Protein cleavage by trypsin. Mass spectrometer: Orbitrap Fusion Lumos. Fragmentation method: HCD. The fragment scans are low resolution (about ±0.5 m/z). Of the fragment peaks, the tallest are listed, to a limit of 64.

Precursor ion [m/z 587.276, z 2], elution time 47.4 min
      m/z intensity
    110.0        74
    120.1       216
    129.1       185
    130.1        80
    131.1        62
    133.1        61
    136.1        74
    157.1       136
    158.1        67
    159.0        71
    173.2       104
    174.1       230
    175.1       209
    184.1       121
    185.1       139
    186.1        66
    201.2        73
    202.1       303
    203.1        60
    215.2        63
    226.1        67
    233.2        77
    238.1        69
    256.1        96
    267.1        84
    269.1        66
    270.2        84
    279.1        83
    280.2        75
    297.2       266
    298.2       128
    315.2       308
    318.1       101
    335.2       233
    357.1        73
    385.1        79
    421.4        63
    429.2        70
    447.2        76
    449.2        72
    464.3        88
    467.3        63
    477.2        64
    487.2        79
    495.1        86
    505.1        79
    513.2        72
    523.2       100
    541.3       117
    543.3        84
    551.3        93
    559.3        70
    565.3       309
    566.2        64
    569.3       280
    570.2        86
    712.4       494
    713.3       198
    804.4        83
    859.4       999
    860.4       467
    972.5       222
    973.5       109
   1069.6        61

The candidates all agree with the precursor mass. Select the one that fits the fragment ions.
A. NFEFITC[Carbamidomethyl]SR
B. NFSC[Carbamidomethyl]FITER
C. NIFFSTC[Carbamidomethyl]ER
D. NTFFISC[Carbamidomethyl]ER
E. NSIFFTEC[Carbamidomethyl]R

The answer is E. Count of matched b and y ions: 2 for A, 1 for B, 3 for C, 3 for D and 10 for E.

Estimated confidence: confident
Assigned peaks:
335.2: y2
464.3: y3
565.3: y4
712.4: y5
859.4: y6
972.5: y7
202.1: b2
315.2: b3
157.1: y1-H2O
318.1: y2-NH3
447.2: y3-NH3
184.1: b2-H2O
185.1: b2-NH3
297.2: b3-H2O
174.1: a2
120.1: imm. F
566.2: y4+i
713.3: y5+i
860.4: y6+i
973.5: y7+i